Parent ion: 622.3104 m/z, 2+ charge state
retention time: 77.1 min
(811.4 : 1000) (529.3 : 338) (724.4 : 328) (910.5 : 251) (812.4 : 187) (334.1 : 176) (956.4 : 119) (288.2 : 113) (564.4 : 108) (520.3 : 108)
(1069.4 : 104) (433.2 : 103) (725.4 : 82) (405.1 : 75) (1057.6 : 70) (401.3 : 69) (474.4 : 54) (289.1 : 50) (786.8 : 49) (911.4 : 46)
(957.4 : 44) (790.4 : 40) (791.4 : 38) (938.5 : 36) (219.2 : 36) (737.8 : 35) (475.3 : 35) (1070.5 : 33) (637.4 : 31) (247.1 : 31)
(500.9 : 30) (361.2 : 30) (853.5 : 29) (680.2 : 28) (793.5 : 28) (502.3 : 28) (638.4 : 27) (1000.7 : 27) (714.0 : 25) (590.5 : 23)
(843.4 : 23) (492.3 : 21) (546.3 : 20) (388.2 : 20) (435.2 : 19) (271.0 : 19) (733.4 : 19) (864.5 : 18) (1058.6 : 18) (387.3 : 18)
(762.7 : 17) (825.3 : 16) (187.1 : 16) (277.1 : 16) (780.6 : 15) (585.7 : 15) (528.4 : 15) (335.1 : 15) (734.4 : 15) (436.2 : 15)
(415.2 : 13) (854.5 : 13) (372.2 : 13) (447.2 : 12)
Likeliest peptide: GEFVSC(cam)YLIR (0.99)
Mods: carbamidomethylation on C6
Molecular formula: C56H86N14O16S
Error: -0.4 ppm
Bond coverage: 8 of 9
From protein: Ribonucleoside-diphosphate reductase (nrdE, Q601P3)
Protein positions: 174-183
Taxon: Mesomycoplasma hyopneumoniae
Measured neutral mass: 1242.606 Da
Residues whose order the peaks leave open: G1-E2
Annotation:
288.2  y2
334.1  b3
401.3  y3
405.1  a4
433.2  b4
492.3  a5
502.3  b5-H2O
520.3  b5
529.3  y8(2+)
564.4  y4
680.2  b6
724.4  y5
725.4  y5 13C
793.5  y6-H2O
811.4  y6
812.4  y6 13C
843.4  b7
910.5  y7
911.4  y7 13C
938.5  b8-H2O
956.4  b8
957.4  b8 13C
1057.6  y8
1058.6  y8 13C
1069.4  b9
1070.5  b9 13C

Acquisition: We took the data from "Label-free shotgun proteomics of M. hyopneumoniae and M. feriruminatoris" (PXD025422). The study's record names Mesomycoplasma hyopneumoniae 232 and Mycoplasma feriruminatoris. Sample conditions: strain: 232; material: cells; medium: Hayflick medium without glucose with 0.5% sodium pyruvate; time: 48 h growth. The digestion used trypsin. Run on LTQ Orbitrap Velos, fragmented with CID. Expect fragment mass errors of up to 0.5 m/z.